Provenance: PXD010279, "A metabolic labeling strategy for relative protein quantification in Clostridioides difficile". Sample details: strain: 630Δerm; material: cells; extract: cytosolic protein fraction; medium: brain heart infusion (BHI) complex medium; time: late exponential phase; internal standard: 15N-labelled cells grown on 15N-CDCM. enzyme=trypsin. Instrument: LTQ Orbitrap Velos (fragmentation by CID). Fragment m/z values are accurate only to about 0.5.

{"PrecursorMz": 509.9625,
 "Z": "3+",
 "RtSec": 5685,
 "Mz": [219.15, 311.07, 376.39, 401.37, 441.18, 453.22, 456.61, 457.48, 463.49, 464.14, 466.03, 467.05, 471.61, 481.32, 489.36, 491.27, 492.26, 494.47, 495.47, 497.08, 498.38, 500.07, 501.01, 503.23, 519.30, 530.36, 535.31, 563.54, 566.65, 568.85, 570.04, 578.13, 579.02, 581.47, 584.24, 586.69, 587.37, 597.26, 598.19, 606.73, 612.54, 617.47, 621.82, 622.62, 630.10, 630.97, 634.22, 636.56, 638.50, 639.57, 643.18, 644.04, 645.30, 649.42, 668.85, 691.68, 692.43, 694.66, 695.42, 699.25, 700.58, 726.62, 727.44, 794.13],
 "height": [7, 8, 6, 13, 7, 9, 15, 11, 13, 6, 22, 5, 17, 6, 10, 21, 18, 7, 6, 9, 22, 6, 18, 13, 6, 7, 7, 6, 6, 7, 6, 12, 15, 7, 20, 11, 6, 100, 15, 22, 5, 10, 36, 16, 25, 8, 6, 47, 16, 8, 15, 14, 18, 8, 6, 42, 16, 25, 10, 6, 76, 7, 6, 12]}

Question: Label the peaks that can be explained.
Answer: 489.36 y5, 617.47 y6, 401.37 y8²⁺, 466.03 y9²⁺, 530.36 y10²⁺, 586.69 y11²⁺, 636.56 y12²⁺, 700.58 y13²⁺, 691.68 b13²⁺

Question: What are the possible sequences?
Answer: KQVIEEALKEGGVK
Confidence in the match: high, 99%
Other contenders: none close

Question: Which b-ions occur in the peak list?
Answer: b13.

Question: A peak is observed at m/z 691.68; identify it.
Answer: m/z 691.68 represents b13²⁺, namely the first 13 residues (KQVIEEALKEGGV), charge 2+.

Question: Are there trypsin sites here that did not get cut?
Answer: The number of missed sites is 2: after K1 and K9.